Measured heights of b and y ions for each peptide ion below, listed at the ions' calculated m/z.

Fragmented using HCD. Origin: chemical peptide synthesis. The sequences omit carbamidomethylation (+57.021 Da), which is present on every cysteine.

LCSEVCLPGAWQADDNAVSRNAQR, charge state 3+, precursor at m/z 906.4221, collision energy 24
274.122 <21%> "b2"
361.154 <4%> "b3"
490.197 <8%> "b4"
508.273 <1%> "y9++"
565.787 <1%> "y10++"
589.265 <8%> "b5"
658.819 <1%> "y12++"
722.848 <2%> "y13++"
749.296 <5%> "b6"
815.888 <4%> "y14++"
851.406 <2%> "y15++"
862.380 <8%> "b7"
879.917 <5%> "y16++"
928.443 <100%> "y17++"
984.985 <17%> "y18++"
1015.539 <2%> "y9"
1065.001 <49%> "y19++"
1114.535 <19%> "y20++"
1130.566 <1%> "y10"
1179.056 <7%> "y21++"
1222.572 <33%> "y22++"
1302.588 <1%> "y23++"

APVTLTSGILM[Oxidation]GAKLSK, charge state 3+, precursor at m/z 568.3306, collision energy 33
147.113 <31%> "y1"
169.097 <100%> "b2"
234.145 <44%> "y2"
268.166 <23%> "b3"
347.229 <24%> "y3"
369.213 <16%> "b4"
375.713 <15%> "y7++"
432.255 <35%> "y8++"
475.324 <15%> "y4"
482.297 <4%> "b5"
488.797 <7%> "y9++"
517.307 <31%> "y10++"
546.361 <7%> "y5"
560.823 <38%> "y11++"
583.345 <3%> "b6"
603.382 <72%> "y6"
611.347 <67%> "y12++"
667.889 <29%> "y13++"
718.413 <80%> "y14++"
727.398 <15%> "b8"
750.418 <69%> "y7"
767.947 <31%> "y15++"
816.474 <7%> "y16++"
840.483 <14%> "b9"
863.502 <62%> "y8"
976.586 <9%> "y9"
1033.607 <24%> "y10"
1120.639 <27%> "y11"
1221.687 <28%> "y12"
1334.771 <3%> "y13"

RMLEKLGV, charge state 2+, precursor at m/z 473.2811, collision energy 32
118.086 <13%> "y1"
175.108 <32%> "y2"
288.149 <3%> "b2"
288.192 <6%> "y3"
386.231 <53%> "b6++"
401.233 <18%> "b3"
414.742 <27%> "b7++"
416.287 <6%> "y4"
530.276 <50%> "b4"
658.370 <100%> "b5"
771.455 <22%> "b6"

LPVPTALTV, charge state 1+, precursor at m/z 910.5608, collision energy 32
211.144 <25%> "b2"
219.134 <7%> "y2"
310.213 <16%> "b3"
403.255 <2%> "y4"
407.265 <6%> "b4"
508.313 <8%> "b5"
579.350 <38%> "b6"
601.356 <100%> "y6"
692.434 <20%> "b7"
700.424 <5%> "y7"
793.482 <6%> "b8"
797.477 <4%> "y8"

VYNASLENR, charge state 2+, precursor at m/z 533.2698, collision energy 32
175.119 <3%> "y1"
263.139 <16%> "b2"
289.162 <10%> "y2"
377.182 <9%> "b3"
418.204 <8%> "y3"
448.219 <2%> "b4"
531.289 <13%> "y4"
618.321 <39%> "y5"
689.358 <37%> "y6"
803.401 <100%> "y7"
966.464 <19%> "y8"

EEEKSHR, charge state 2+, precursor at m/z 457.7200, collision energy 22
175.119 <71%> "y1"
259.092 <38%> "b2"
264.156 <20%> "y4++"
312.178 <24%> "y2"
328.677 <100%> "y5++"
388.135 <17%> "b3"
393.199 <32%> "y6++"
399.210 <92%> "y3"
527.305 <52%> "y4"
603.262 <5%> "b5"
656.347 <91%> "y5"
740.321 <32%> "b6"

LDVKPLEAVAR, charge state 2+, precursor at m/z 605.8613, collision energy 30
175.119 <3%> "y1"
229.118 <9%> "b2"
328.187 <3%> "b3"
378.224 <8%> "y7++"
416.262 <4%> "y4"
442.272 <15%> "y8++"
456.282 <1%> "b4"
491.806 <11%> "y9++"
545.304 <3%> "y5"
549.319 <5%> "y10++"
658.388 <3%> "y6"
755.441 <100%> "y7"
883.536 <7%> "y8"
982.604 <2%> "y9"